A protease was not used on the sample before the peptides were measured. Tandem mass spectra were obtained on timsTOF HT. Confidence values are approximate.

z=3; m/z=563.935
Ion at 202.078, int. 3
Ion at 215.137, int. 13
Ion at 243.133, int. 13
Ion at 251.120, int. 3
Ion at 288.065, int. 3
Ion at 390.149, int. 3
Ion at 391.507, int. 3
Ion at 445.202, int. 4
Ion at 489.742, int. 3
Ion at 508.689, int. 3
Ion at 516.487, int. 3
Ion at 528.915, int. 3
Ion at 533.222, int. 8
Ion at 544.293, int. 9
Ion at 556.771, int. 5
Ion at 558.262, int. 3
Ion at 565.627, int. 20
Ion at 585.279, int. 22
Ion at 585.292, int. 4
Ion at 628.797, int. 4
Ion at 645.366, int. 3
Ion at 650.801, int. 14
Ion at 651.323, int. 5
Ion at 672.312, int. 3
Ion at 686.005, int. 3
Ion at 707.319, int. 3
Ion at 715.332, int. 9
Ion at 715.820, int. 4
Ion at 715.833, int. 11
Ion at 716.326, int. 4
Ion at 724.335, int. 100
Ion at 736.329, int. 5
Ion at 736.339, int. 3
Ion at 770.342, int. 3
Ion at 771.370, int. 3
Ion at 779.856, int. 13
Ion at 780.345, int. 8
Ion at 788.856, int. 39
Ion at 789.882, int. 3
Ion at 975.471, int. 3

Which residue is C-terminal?
S, serine.

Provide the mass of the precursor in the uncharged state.
With 1.00728 as the proton mass, (m/z − 1.00728) × 3 = 1688.783 Da.

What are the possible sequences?
LEFMGHGKEKPENSS - 99%

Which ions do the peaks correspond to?
215.137 -> a2+ | 243.133 -> b2+ | 533.222 -> y5+ | 556.771 -> y10++ | 558.262 -> precursor-NH3+++ | 585.279 -> y11++ | 650.801 -> y12++ | 715.332 -> b6+ | 715.820 -> y13-NH3++ | 716.326 -> y13-NH3++ M+1 | 724.335 -> y13++ | 779.856 -> y14-H2O++ | 780.345 -> y14-NH3++ | 788.856 -> y14++ | 975.471 -> y9+